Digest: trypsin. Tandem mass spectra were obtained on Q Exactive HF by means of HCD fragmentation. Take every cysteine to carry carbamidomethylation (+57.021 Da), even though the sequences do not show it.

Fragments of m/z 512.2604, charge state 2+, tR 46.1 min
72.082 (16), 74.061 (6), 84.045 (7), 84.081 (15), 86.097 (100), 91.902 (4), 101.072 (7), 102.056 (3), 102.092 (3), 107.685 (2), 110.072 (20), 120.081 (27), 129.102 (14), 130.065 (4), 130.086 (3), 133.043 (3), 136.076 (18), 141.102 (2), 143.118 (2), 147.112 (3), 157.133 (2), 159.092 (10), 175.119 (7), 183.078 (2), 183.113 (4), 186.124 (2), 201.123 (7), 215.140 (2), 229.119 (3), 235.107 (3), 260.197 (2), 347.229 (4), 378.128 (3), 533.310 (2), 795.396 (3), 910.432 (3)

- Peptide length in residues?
  Length: 8 residues.

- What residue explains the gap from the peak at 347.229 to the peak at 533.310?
  The peaks are 186.081 apart, matching tryptophan (W) with residue mass 186.079.

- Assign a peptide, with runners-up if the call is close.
  LDDFWSLK (near certain, 99%)

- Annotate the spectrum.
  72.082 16 ?
74.061 6 ?
84.045 7 ?
84.081 15 imm K-17
86.097 100 imm L/I
91.902 4 ?
101.072 7 ?
102.056 3 ?
102.092 3 ?
107.685 2 ?
110.072 20 ?
120.081 27 imm F
129.102 14 y1-18
130.065 4 ?
130.086 3 y1-17
133.043 3 ?
136.076 18 ?
141.102 2 ?
143.118 2 ?
147.112 3 y1
157.133 2 ?
159.092 10 imm W
175.119 7 ?
183.078 2 ?
183.113 4 ?
186.124 2 ?
201.123 7 a2
215.140 2 ?
229.119 3 b2
235.107 3 ?
260.197 2 y2
347.229 4 y3
378.128 3 internal DDF
533.310 2 y4
795.396 3 y6
910.432 3 y7

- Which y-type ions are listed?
  y1, y2, y3, y4, y6 and y7.

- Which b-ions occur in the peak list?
  b2.